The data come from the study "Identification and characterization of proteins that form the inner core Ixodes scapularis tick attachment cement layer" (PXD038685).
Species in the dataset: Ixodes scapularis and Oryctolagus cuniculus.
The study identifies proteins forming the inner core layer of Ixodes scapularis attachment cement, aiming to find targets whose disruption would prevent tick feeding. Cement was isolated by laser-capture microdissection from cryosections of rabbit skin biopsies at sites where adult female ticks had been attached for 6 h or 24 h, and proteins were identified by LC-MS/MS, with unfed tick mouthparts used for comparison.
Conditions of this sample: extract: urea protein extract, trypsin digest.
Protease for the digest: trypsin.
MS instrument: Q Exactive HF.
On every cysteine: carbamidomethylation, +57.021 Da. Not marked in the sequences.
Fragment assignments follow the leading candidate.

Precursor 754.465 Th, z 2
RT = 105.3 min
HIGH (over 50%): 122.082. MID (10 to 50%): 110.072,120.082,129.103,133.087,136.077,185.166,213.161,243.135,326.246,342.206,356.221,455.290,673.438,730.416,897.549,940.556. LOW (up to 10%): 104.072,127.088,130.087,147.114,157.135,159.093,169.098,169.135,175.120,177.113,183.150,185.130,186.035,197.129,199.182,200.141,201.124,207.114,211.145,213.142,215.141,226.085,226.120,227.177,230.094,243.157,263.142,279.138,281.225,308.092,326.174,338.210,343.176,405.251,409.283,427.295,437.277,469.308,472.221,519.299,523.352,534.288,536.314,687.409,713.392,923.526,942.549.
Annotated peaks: 147.114 y1, 405.251 y3, 534.288 y4, 730.416 y6, 940.556 y8, 213.161 b2, 326.246 b3, 455.290 b4, 129.103 y1-18, 130.087 y1-17, 713.392 y6-17, 923.526 y8-17, 437.277 b4-18, 185.166 a2, 427.295 a4, 326.174 int(PVE), 338.210 int(IEI-18), 342.206 int(VIE), 356.221 int(IEI), 536.314 int(PLPVE)
Sequence: LVIEIPLPVEK[Carbamyl]SK
Confidence: high
Alternatives: none in contention
Modified residues: carbamylation on K11
Elemental formula: C70H122N16O20
Monoisotopic mass: 1506.9021 Da
Matched intensity: 38%
Protein match: Heat shock protein 20.5, putative (8032367, B7PWF5)
Protein positions: 161-173
Stretches of unproven order: L1-V2, P6-L7, P8-V9, K11-S12